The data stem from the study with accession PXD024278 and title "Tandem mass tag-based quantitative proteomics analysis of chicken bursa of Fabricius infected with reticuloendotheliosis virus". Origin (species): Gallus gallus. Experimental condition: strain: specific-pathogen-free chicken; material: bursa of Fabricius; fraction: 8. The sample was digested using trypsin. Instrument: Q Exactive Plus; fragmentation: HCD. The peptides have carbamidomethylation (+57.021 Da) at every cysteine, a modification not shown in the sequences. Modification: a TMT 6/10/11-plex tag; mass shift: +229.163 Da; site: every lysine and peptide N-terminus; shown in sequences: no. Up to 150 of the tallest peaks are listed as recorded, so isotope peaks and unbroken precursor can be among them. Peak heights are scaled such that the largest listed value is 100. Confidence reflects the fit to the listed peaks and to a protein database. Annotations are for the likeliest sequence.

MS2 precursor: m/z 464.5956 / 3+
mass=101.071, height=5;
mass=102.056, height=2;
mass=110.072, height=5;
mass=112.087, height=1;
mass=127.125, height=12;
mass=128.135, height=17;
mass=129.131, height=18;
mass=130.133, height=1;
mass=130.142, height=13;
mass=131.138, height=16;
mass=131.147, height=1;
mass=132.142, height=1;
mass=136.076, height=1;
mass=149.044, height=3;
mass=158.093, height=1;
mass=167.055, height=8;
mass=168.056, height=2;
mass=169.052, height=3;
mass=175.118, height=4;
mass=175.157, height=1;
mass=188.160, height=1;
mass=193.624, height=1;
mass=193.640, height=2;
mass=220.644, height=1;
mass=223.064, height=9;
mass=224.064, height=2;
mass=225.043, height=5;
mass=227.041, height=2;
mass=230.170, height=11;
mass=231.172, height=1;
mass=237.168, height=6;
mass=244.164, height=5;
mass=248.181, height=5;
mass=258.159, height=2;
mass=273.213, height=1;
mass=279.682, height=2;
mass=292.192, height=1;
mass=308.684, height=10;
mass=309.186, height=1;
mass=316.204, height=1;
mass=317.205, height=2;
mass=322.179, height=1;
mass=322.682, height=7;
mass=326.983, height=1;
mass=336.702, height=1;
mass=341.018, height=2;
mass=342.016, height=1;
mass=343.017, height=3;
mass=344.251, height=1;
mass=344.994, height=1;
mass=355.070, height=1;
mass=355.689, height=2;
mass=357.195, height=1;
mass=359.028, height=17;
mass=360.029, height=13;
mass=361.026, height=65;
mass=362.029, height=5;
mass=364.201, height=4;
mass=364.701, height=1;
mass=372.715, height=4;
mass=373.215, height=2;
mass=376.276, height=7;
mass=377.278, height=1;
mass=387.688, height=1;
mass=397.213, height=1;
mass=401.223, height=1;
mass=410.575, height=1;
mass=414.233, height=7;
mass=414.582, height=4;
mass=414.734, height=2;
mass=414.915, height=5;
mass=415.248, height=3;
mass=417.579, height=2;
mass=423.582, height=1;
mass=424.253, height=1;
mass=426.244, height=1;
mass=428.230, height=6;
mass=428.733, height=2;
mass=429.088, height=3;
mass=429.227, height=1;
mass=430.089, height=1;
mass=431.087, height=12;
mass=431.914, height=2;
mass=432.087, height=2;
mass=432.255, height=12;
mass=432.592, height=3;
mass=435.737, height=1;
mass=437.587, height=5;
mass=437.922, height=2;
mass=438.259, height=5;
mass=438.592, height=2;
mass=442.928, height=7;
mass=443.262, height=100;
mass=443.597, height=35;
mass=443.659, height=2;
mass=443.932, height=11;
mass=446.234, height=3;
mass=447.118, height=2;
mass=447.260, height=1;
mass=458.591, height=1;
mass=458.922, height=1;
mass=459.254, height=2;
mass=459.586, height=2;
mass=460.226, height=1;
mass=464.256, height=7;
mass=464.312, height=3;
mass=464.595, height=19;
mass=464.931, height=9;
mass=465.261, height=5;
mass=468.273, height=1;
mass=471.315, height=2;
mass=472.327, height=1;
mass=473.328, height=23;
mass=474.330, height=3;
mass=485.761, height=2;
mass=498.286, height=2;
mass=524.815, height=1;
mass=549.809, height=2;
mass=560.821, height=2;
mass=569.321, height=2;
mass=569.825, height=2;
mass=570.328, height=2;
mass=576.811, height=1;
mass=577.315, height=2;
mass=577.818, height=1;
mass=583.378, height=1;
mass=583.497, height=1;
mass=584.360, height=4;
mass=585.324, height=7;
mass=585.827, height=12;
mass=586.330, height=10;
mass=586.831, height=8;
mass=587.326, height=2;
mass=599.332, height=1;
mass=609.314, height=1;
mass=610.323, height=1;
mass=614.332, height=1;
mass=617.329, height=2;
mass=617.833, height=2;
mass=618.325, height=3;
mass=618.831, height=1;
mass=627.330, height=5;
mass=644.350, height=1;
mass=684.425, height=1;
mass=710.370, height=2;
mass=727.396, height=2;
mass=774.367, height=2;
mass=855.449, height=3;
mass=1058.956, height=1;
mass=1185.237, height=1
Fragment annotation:
m/z 376.28: y1 +K
m/z 473.33: y2 +P
m/z 237.17: y2++
m/z 193.64: b1++ +R
m/z 258.16: b2++ +E
m/z 644.35: b3 +E
m/z 322.68: b3++
m/z 460.23: b5++ +M[+15.9949]Q
m/z 583.38: y3-H2O
m/z 584.36: y3-NH3
m/z 684.43: y4-CH4SO
m/z 498.29: b2-NH3
m/z 627.33: b3-NH3
m/z 727.40: b4-CH4SO
m/z 774.37: b4-NH3
m/z 387.69: b4-NH3++
m/z 855.45: b5-CH4SO
m/z 443.26: prec-CH4SO+++
m/z 458.59: prec-H2O+++
m/z 464.60: prec+++
m/z 101.07: imm Q
m/z 102.06: imm E
m/z 112.09: imm R-NH3
m/z 230.17: intact tag
m/z 127.13: reporter ion
m/z 128.14: reporter ion
m/z 129.13: reporter ion
m/z 130.13: reporter ion
m/z 130.14: reporter ion
m/z 131.14: reporter ion
m/z 131.15: reporter ion
m/z 132.14: reporter ion isotope
m/z 231.17: intact tag isotope
m/z 377.28: y1 isotope
m/z 443.60: prec-CH4SO+++ isotope
m/z 443.93: prec-CH4SO+++ 2nd isotope
m/z 458.92: prec-H2O+++ isotope
m/z 464.93: prec+++ isotope
m/z 465.26: prec+++ 2nd isotope
m/z 474.33: y2 isotope
Peptide call: REEM[+15.9949]QPK
Probability correct: 90%
Modified residues: oxidation on M4
Protein's organism: Gallus gallus
Residues whose order the peaks leave open: M4-Q5